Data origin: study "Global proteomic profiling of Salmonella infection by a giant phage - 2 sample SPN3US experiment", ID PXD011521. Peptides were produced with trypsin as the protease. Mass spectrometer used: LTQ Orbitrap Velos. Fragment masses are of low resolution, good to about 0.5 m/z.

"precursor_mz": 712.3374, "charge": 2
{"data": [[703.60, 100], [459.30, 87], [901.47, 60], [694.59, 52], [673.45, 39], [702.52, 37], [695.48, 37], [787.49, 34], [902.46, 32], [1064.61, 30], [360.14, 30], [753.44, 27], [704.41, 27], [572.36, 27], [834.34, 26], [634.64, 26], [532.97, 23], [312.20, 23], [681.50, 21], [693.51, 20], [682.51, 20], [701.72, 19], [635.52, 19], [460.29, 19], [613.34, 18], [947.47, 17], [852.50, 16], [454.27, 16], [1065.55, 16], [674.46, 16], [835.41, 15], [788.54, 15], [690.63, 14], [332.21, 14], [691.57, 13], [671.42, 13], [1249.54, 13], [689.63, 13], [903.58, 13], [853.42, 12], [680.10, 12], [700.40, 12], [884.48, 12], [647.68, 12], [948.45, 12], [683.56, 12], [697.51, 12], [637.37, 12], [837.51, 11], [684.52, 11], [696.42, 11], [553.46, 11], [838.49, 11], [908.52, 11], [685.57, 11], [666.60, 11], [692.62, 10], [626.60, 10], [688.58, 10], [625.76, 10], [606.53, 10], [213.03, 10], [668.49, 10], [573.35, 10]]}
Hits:
1) [+26.0157]-EGFYNNTIFHR [probable, 90%]
Modifications: an acetaldehyde adduct on the N-terminus
Calculated monoisotopic mass: 1422.6680 Da
Mass error: -5.5 ppm
Intensity explained: 52%
Cleavages seen: 9 of 10
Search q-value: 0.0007
Neutral mass: 1422.660 Da
Stretches of unproven order: E1-G2
Labelled peaks: 213.03 (b_2+) | 312.20 (y_2+) | 332.21 (a_3+) | 360.14 (b_3+) | 459.30 (y_3+) | 460.29 (y_3+ iso1) | 532.97 (y_8++) | 572.36 (y_4+) | 573.35 (y_4+ iso1) | 606.53 (y_9++) | 637.37 (b_5+) | 673.45 (y_5+) | 674.46 (y_5+ iso1) | 703.60 (p-H2O++) | 787.49 (y_6+) | 788.54 (y_6+ iso1) | 834.34 (b_7-H2O+) | 852.50 (b_7+) | 884.48 (y_7-NH3+) | 901.47 (y_7+) | 902.46 (y_7+ iso1) | 947.47 (b_8-H2O+) | 1064.61 (y_8+) | 1065.55 (y_8+ iso1) | 1249.54 (b_10+)